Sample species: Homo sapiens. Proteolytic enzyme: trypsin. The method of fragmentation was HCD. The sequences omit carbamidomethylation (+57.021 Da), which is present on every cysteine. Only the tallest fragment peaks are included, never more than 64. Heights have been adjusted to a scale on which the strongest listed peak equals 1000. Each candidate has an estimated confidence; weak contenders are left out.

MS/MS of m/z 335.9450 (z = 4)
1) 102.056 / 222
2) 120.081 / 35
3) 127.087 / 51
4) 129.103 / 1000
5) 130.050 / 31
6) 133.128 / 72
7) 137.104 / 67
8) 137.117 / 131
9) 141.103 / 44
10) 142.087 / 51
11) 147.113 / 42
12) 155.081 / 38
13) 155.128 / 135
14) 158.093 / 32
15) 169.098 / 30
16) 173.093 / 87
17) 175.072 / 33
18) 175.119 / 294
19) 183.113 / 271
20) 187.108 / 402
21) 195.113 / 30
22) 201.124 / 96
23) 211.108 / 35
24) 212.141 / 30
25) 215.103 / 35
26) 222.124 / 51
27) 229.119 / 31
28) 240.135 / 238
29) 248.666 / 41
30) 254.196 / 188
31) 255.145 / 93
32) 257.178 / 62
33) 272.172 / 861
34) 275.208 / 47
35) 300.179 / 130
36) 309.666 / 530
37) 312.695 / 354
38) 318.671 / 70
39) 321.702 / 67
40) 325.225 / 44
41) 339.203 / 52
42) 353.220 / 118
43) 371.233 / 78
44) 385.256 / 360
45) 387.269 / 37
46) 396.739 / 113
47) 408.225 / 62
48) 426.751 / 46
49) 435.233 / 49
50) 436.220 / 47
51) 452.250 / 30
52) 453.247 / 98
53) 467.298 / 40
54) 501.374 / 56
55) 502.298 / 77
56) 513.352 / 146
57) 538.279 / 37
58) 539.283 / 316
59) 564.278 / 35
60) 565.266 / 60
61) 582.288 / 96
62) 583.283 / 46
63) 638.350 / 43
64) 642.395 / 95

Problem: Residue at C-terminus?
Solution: It is arginine (R).

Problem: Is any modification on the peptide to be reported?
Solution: None.

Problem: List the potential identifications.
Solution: EVKNEVEKLPR, almost certain

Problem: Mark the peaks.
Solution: 102.056 [a(1)] | 158.093 [y(1)-17] | 175.119 [y(1)] | 201.124 [a(2)] | 211.108 [b(2)-18] | 229.119 [b(2)] | 248.666 [y(4)-17(2+)] | 255.145 [y(2)-17] | 257.178 [y(4)(2+)] | 272.172 [y(2)] | 312.695 [y(5)-18(2+)] | 321.702 [y(5)(2+)] | 339.203 [b(3)-18] | 371.233 [y(6)(2+)] | 385.256 [y(3)] | 426.751 [y(7)-18(2+)] | 453.247 [b(4)-18] | 513.352 [y(4)] | 582.288 [b(5)-18] | 642.395 [y(5)]

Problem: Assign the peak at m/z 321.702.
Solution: The ion observed at m/z 321.702 is y(5)(2+). It represents the last 5 residues (EKLPR), charge 2+.